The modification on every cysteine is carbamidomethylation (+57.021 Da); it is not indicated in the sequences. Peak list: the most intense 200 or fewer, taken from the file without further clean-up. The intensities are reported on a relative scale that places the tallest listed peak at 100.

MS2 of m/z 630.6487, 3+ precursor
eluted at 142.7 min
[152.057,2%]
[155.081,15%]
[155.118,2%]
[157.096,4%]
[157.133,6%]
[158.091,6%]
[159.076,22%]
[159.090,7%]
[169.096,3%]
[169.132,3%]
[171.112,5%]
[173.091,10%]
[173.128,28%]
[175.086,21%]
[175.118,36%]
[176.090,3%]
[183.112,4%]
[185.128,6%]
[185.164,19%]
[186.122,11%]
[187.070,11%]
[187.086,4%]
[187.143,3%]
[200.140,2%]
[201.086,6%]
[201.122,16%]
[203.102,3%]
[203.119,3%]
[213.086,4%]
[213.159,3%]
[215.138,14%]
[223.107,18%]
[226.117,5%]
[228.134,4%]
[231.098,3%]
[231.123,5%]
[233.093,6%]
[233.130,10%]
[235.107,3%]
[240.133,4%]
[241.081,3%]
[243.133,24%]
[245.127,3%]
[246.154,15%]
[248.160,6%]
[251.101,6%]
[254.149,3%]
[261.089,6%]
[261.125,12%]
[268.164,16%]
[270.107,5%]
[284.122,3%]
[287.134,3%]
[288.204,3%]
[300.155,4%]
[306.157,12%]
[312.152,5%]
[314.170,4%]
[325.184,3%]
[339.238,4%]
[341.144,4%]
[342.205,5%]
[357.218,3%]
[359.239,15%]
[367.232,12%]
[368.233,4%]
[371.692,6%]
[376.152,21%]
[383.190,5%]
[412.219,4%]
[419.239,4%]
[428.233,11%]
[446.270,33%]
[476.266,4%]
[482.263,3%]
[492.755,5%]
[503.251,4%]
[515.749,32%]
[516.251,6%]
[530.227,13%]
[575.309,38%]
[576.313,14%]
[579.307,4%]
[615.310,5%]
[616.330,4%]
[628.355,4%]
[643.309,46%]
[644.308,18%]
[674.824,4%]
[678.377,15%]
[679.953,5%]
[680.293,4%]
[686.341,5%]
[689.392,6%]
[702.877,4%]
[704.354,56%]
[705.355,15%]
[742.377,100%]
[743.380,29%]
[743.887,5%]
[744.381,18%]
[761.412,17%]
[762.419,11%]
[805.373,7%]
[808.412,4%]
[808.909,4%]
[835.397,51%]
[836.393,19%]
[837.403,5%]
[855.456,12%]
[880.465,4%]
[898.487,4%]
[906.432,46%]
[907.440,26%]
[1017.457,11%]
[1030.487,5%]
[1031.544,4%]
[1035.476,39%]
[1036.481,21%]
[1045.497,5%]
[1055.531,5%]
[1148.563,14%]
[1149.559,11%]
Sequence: M(+15.99)IDPGLVIEAMEESLAR (high)
Modifications: oxidation on M1
Formula: C80H136N20O28S2
Calculated mass: 1888.9274 Da
Share of listed intensity explained: 72%
Bond coverage: 14 of 16
Source protein: Transcription termination/antitermination protein NusA (nusA, Q5LWL2)
Position in protein: 23-39
Organism: Ruegeria pomeroyi
Observed mass: 1888.924 Da
Order not shown by the fragments: M1-I2, P4-G5
Peak annotations: 155.08 internal PG, 157.13 internal LA-CO, 158.09 y1-NH3+, 171.11 internal GL, 173.09 internal EA-CO, 173.13 internal SL-CO, 175.12 y1+, 183.11 internal SL-H2O, 185.13 internal LA, 185.16 internal LV-CO, 201.09 internal EA, 201.12 internal SL, 213.09 internal DP, 213.16 internal LV, 215.14 internal IE-CO, 233.09 internal ME-CO, 233.13 a2+, 243.13 internal IE, 246.15 y2+, 261.09 internal ME, 261.13 b2+, 268.16 internal PGL, 270.11 internal DPG, 312.15 b3-CH4SO+, 314.17 internal IEA, 359.24 y3+, 367.23 internal PGLV, 368.23 internal PGLV iso1, 376.15 b3+, 383.19 internal IDPG, 446.27 y4+, 530.23 b5+, 575.31 y5+, 576.31 y5+ iso1, 579.31 b6-CH4SO+, 615.31 y11-H2O++, 643.31 b6+, 644.31 b6+ iso1, 678.38 b7-CH4SO+, 686.34 y6-H2O+, 704.35 y6+, 705.36 y6+ iso1, 742.38 b7+, 743.38 b7+ iso1, 744.38 b7+ iso2, 835.40 y7+, 836.39 y7+ iso1, 837.40 y7+ iso2, 855.46 b8+, 906.43 y8+, 907.44 y8+ iso1, 1017.46 y9-H2O+, 1035.48 y9+, 1036.48 y9+ iso1, 1055.53 b10+, 1148.56 y10+, 1149.56 y10+ iso1

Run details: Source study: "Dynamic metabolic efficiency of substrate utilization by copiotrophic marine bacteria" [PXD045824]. Organisms in this study: Alteromonas macleodii and Ruegeria pomeroyi DSS-3. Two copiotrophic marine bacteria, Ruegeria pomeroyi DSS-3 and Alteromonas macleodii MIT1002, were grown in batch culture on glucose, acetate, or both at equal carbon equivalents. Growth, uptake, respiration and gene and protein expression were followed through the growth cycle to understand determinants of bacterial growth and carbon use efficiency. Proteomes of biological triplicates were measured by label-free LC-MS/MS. The digesting enzyme was trypsin. The mass spectrometer was Orbitrap Fusion.